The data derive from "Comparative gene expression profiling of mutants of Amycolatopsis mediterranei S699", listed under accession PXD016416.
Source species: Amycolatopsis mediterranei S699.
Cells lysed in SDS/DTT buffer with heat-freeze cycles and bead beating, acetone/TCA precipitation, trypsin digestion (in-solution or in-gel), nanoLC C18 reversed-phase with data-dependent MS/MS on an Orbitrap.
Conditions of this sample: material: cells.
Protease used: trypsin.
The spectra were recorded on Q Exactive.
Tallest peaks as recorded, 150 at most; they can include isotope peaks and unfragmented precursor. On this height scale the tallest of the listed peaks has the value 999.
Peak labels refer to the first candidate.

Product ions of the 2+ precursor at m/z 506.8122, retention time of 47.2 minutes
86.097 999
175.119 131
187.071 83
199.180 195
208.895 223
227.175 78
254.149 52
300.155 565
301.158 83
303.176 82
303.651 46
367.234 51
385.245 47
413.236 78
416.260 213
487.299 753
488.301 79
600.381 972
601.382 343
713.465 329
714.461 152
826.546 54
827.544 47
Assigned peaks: 86.097 = immonium L/I; 175.119 = y1; 187.071 = b2; 199.180 = int. LL-CO; 227.175 = int. LL; 300.155 = b3; 301.158 = b3 13C; 303.176 = y3; 385.245 = a4; 413.236 = b4; 416.260 = y4; 487.299 = y5; 488.301 = y5 13C; 600.381 = y6; 601.382 = y6 13C; 713.465 = y7; 826.546 = y8; 827.544 = y8 13C
Call: ADLLIALGAR
Posterior probability: 99%
Molecular formula: C45H81N13O13
Cleavages seen: 7 of 9
From protein: Acetolactate synthase (RAM_08560, A0A9R0NT73)
Location: 270-279